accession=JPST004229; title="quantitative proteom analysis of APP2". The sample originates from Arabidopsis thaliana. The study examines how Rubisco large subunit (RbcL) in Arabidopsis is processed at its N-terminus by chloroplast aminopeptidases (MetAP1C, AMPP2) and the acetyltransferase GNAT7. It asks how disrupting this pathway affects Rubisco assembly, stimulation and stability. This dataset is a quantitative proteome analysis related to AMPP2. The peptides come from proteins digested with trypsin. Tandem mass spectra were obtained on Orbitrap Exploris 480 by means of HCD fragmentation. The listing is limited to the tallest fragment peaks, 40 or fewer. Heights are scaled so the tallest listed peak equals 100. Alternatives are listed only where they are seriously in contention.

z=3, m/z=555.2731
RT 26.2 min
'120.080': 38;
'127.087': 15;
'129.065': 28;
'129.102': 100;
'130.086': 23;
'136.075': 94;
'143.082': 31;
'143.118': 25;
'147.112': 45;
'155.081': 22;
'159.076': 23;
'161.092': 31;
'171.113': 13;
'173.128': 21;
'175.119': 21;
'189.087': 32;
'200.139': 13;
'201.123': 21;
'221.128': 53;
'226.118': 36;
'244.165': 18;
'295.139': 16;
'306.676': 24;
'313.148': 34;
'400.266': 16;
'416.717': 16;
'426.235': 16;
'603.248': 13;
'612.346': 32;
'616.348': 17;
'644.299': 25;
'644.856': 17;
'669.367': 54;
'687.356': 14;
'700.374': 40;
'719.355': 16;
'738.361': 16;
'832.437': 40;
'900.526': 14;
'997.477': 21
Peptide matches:
1) STPQSIW[+31.9898]YGPDRPK - 0.85
2) something unlisted - 0.15
Mods: dioxidation on W7 | Elemental formula: C74H110N20O24 | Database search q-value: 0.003 | Order not fixed by the main ion series: S1-T2, P3-W7, P10-D11
What each peak is: y1-H2O at 129.102; y1-NH3 at 130.086; imm. Y at 136.075; y1 at 147.112; a2 at 161.092; b2 at 189.087; y2 at 244.165; PQS-H2O internal at 295.139; y5²⁺ at 306.676; PQS internal at 313.148; y3 at 400.266; y7²⁺ at 416.717; PQSI internal at 426.235; y5 at 612.346; PQSIW[+31.9898] internal at 644.299; y6 at 669.367; y12²⁺ at 738.361; y7 at 832.437